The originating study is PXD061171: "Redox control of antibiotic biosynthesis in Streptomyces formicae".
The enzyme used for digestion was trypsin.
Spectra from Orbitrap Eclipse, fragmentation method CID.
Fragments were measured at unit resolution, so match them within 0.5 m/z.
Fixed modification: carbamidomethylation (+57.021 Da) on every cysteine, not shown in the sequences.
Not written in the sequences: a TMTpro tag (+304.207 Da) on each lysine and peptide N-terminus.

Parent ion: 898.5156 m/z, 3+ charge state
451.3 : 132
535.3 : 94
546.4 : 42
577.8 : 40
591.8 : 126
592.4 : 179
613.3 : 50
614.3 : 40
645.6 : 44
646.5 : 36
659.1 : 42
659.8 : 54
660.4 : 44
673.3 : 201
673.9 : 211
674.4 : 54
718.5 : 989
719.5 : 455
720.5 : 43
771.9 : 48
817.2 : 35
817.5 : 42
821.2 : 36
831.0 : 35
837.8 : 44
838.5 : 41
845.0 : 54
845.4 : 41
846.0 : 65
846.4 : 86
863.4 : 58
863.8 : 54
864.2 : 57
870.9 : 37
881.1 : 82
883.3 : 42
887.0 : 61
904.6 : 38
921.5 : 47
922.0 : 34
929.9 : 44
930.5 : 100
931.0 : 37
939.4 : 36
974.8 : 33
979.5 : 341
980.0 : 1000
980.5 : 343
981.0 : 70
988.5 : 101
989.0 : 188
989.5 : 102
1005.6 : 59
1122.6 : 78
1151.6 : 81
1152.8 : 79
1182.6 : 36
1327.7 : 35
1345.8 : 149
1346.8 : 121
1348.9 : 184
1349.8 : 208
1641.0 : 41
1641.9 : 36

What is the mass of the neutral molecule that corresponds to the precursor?
With 1.00728 as the proton mass, (m/z − 1.00728) × 3 = 2692.525 Da.

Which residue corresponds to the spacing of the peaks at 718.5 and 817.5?
The gap equals 99.0 and corresponds to valine (V), which has a residue mass of 99.1.

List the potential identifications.
1. AAAQHSQALYPVFTSVPGLK - confident, 99%

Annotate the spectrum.
mz,ion
451.3,y1
535.3,b8 2+
546.4,y2-H2O
591.8,b9 2+
646.5,b4
673.3,b10 2+
718.5,y4
719.5,y4 13C
817.5,y5
845.0,b13 2+
904.6,y6
930.5,b15-H2O 2+ or b15-NH3 2+
979.5,b16-H2O 2+
980.5,b7-H2O
988.5,b16 2+
1005.6,y7
1182.6,b9
1345.8,b10
1346.8,b10 13C
1348.9,y10

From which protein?
Acetoin dehydrogenase E1 component beta-subunit (KY5_1918c, A0A291Q603), residues 135 to 154.

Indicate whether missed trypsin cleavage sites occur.
None present.

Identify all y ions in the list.
y1, y4, y5, y6, y7 and y10.

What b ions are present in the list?
b4, b8, b9, b10, b13 and b16.